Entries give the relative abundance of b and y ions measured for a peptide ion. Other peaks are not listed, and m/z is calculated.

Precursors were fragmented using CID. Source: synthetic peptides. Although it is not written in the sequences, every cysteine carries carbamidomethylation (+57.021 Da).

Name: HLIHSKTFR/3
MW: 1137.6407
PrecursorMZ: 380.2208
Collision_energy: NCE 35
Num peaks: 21
126.079 4 b2++
175.119 165 y1+
212.121 21 y3++
251.150 841 b2+
276.169 68 y4++
294.666 153 b5++
319.685 589 y5++
322.187 197 y2+
364.234 355 b3+
388.214 235 y6++
409.238 70 b7++
423.235 950 y3+
444.756 590 y7++
482.772 116 b8++
501.293 999 b4+
501.298 999 y8++
551.330 212 y4+
588.325 64 b5+
638.362 235 y5+
716.420 5 b6+
775.421 27 y6+

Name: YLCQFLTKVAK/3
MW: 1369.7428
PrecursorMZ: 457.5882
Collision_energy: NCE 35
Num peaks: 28
147.113 11 y1+
159.113 1 y3++
218.150 8 y2+
223.160 1 y4++
273.684 8 y5++
277.155 120 b2+
317.218 11 y3+
330.226 8 y6++
403.760 25 y7++
437.185 29 b3+
445.313 89 y4+
467.790 29 y8++
527.773 3 b8++
546.361 40 y5+
547.805 999 y9++
565.244 9 b4+
577.307 5 b9++
604.347 287 y10++
612.826 8 b10++
659.445 17 y6+
712.312 23 b5+
806.513 16 y7+
825.396 4 b6+
926.444 3 b7+
934.572 2 y8+
1054.539 2 b8+
1094.603 1 y9+
1153.607 1 b9+

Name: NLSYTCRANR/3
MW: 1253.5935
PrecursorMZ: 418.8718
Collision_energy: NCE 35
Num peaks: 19
175.119 15 y1+
180.603 1 y3++
228.134 166 b2+
258.654 4 y4++
289.162 8 y2+
315.166 21 b3+
338.669 14 y5++
360.199 13 y3+
389.193 31 y6++
448.208 4 b7++
470.725 204 y7++
478.230 4 b4+
514.241 999 y8++
516.300 5 y4+
570.783 40 y9++
579.277 3 b5+
676.331 1 y5+
739.308 20 b6+
777.378 1 y6+

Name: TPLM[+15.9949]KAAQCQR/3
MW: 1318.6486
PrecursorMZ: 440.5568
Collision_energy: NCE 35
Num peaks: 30
152.092 1 y2++
175.119 17 y1+
199.108 94 b2+
232.108 4 y3++
294.165 42 b5++
296.137 15 y4++
303.178 36 y2+
312.192 43 b3+
329.683 35 b6++
331.656 16 y5++
365.202 32 b7++
367.174 9 y6++
429.231 134 b8++
431.222 105 y7++
459.227 53 b4+
463.208 120 y3+
504.739 410 y8++
509.246 7 b9++
561.281 999 y9++
573.276 26 b10++
587.322 37 b5+
591.267 113 y4+
609.808 434 y10++
658.359 4 b6+
662.304 46 y5+
729.396 11 b7+
733.341 40 y6+
857.455 1 b8+
861.436 14 y7+
1008.471 1 y8+